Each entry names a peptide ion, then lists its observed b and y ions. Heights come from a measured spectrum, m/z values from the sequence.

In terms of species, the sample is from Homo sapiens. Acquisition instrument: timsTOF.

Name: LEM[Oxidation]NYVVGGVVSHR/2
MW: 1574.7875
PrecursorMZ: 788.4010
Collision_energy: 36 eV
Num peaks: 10
399.2099 43 y3+
711.3896 100 y7+
766.3440 73 b6+
810.4581 65 y8+
909.5265 41 y9+
1072.5898 21 y10+
1078.5238 35 b10+
1177.5922 24 b11+
1186.6327 46 y11+
1264.6241 32 b12+

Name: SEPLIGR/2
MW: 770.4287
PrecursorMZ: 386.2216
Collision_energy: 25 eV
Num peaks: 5
232.1404 15 y2+
345.2245 12 y3+
458.3085 18 y4+
555.3613 100 y5+
684.4039 10 y6+

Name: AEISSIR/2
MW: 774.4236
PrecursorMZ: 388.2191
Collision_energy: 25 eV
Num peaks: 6
288.2030 14 y2+
375.2350 29 y3+
462.2671 88 y4+
575.3511 100 y5+
601.3192 21 b6+
704.3937 27 y6+

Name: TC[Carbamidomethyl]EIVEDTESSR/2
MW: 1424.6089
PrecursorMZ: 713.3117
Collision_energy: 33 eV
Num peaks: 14
262.0856 65 b2+
391.1282 77 b3+
478.2256 63 y4+
504.2122 46 b4+
579.2733 62 y5+
603.2807 58 b5+
694.3002 100 y6+
732.3232 32 b6+
823.3428 58 y7+
847.3502 21 b7+
922.4113 61 y8+
1035.4952 48 y9+
1164.4725 53 b10+
1164.5378 24 y10+